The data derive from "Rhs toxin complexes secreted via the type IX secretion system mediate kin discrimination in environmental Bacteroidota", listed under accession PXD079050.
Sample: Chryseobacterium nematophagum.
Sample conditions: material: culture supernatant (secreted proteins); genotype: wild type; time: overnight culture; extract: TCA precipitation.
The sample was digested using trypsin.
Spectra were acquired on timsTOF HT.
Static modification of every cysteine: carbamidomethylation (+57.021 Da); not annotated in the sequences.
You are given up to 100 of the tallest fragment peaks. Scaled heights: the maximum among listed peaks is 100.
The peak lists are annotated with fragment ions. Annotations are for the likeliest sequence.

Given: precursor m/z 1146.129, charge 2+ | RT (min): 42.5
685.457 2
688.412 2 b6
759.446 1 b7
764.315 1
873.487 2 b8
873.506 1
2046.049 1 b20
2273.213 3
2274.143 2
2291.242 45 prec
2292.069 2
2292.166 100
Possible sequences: {"VKVQ(-nh3)HIANPPADGSSIAYTLVK": "less likely"}
Neutral mass: 2290.243 Da